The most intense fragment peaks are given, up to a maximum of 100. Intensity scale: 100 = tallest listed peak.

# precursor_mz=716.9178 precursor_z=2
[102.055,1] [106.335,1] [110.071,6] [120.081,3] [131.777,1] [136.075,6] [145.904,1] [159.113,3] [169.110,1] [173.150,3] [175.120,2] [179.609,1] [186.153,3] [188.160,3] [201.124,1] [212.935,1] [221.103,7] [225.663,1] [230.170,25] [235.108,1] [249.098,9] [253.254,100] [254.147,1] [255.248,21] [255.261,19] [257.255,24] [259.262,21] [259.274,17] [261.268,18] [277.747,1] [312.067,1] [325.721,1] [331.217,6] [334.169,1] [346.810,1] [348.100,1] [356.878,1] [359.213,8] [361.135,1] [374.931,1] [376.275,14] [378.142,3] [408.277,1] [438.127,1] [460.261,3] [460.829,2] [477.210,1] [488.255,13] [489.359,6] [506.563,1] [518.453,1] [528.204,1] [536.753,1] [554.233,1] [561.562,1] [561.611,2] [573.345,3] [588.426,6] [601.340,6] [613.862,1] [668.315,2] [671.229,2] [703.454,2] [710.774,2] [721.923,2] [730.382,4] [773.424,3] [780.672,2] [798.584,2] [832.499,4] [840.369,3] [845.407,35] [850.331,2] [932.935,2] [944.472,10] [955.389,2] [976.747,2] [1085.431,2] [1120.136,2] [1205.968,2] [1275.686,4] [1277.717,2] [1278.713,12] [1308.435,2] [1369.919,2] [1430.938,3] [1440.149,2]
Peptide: (tmt)-EELEDVIK(tmt)
Probability correct: 99%
Elemental formula: C58[13C]8H111N11[15N]2O21
Calculated mass: 1431.8227 Da
Precursor mass error: -1.1 ppm
Explained intensity: 29%
Cleavages seen: 7 of 7
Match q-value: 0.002
Stretches of unproven order: none
Labelled peaks: 102.055 immonium E | 230.170 intact tag | 331.217 a1 | 359.213 b1 | 376.275 y1 | 460.261 a2 | 488.255 b2 | 489.359 y2 | 573.345 a3 | 588.426 y3 | 601.340 b3 | 703.454 y4 | 730.382 b4 | 832.499 y5 | 845.407 b5 | 944.472 b6

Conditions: This sample is of Mytilus galloprovincialis origin. Cleavage enzyme: trypsin. Instrument of acquisition: LTQ Orbitrap Elite.